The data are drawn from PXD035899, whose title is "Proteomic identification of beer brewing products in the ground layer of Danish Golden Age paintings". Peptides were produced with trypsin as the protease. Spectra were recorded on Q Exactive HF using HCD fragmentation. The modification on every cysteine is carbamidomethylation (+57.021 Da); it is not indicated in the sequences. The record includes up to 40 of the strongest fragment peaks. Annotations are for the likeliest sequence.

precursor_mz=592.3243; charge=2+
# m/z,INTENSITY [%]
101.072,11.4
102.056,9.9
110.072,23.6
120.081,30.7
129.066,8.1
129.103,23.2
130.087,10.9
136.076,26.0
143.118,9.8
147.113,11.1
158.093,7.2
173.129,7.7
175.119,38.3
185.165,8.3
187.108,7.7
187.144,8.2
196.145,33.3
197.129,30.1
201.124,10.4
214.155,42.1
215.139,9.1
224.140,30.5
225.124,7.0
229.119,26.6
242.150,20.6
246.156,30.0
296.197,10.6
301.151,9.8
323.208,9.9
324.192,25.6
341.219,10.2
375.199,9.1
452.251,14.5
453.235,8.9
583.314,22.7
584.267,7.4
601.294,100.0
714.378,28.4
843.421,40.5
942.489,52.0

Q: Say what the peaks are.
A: 175.12 = y1+ +R, 246.16 = y2+ +A, 375.20 = y3+ +Q[Deamidated], 601.29 = y5+ +PE, 301.15 = y5++, 714.38 = y6+ +I, 843.42 = y7+ +Q[Deamidated], 942.49 = y8+ +V, 242.15 = b2+ +QL, 341.22 = b3+ +V, 158.09 = y1-NH3+, 584.27 = y5-NH3+, 224.14 = b2-H2O+, 225.12 = b2-NH3+, 323.21 = b3-H2O+, 324.19 = b3-NH3+, 452.25 = b4-H2O+, 453.24 = b4-NH3+, 101.07 = a1+, 214.16 = a2+, 583.31 = precursor-H2O++, 201.12 = int. VQ[Deamidated]-CO, 229.12 = int. VQ[Deamidated], 102.06 = Imm-E

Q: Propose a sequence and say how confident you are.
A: QLVQ[Deamidated]IPEQ[Deamidated]AR, 0.99

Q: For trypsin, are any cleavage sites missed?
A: None.

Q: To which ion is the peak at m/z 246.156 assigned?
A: m/z 246.156 corresponds to y2+, i.e. the last 2 residues (AR), charge 1+.

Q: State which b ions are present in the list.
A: b2 and b3.